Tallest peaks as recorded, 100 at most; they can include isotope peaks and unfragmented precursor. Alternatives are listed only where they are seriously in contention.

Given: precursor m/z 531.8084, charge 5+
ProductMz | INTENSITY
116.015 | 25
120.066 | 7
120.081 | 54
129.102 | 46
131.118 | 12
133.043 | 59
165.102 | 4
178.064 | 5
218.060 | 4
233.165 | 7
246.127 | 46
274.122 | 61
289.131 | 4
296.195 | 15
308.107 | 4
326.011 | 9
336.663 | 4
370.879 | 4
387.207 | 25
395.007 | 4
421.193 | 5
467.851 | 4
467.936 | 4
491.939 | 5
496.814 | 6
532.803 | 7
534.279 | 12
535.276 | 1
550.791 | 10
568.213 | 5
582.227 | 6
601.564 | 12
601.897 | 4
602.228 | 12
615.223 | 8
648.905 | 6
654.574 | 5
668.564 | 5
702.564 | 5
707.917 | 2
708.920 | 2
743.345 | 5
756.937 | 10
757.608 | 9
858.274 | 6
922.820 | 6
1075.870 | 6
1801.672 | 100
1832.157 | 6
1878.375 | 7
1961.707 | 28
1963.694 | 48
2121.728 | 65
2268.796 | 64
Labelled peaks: 120.066 y1; 120.081 imm(F); 133.043 imm(C(cam)); 218.060 internal-C[Carbamidomethyl]G; 246.127 a2; 274.122 b2; 289.131 internal-KC[Carbamidomethyl]; 308.107 internal-FC[Carbamidomethyl]; 387.207 b3; 534.279 b4; 568.213 y4; 582.227 y13(3+); 654.574 y15(3+); 707.917 y16(3+); 756.937 y17(3+); 1801.672 y14; 1961.707 y15; 2121.728 y16; 2268.796 y17
Likeliest peptide: IC[Carbamidomethyl]IFC[Carbamidomethyl]C[Carbamidomethyl]GC[Carbamidomethyl]C[Carbamidomethyl]HRSKC[Carbamidomethyl]GMC[Carbamidomethyl]C[Carbamidomethyl]KT (0.90)
Elemental formula: C101H167N35O31S9
Monoisotopic mass: 2654.0054 Da
Precursor error: +0.1 ppm
Backbone bonds with an ion: 8 of 19
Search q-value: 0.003
Neutral mass: 2654.006 Da
Order not fixed by the main ion series: I1-C2, C8-M16, C17-K19

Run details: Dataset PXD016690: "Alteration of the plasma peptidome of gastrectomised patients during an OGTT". The specimen is from Homo sapiens. Experimental condition: material: blood plasma; extract: acetonitrile precipitation and HLB solid-phase extraction (peptides). Digestion: none; peptides measured without protease treatment. These spectra were measured on Q Exactive.